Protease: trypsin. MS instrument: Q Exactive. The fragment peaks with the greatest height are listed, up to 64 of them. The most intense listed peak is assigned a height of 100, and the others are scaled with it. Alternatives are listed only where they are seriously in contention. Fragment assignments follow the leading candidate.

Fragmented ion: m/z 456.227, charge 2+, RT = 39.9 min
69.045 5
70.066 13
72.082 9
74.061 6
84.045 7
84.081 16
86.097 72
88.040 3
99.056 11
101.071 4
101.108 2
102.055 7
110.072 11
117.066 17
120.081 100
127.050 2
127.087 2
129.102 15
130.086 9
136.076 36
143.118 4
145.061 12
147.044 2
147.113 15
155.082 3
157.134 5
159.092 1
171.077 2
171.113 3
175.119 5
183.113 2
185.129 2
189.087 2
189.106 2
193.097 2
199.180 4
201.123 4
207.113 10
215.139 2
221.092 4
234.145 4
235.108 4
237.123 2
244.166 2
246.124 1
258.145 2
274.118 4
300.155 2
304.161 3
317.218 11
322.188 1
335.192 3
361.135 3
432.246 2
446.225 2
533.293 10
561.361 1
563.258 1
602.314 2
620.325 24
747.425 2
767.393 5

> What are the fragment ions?
y1 at 147.113, y3 at 317.218, y4 at 432.246, y5 at 533.293, y6 at 620.325, y7 at 767.393, b2 at 145.061, y1-H2O at 129.102, y1-NH3 at 130.086, y5-H2O²⁺ at 258.145, y6-H2O at 602.314, b2-H2O at 127.050, b3-H2O at 274.118, a2 at 117.066, internal GI-CO at 143.118, internal ST-H2O at 171.077, internal GI at 171.113, internal ST at 189.087, internal SF-CO at 207.113, internal SF at 235.108, internal STDG at 361.135, immonium T at 74.061, immonium K-NH3 at 84.081, immonium L/I at 86.097, immonium D at 88.040, immonium K at 101.108, immonium F at 120.081

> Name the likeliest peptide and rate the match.
GSFSTDGIK
Estimated confidence: 99%

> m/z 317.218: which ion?
The peak at m/z 317.218 belongs to y3, i.e. the last 3 residues (GIK), charge 1+.

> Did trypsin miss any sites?
None present.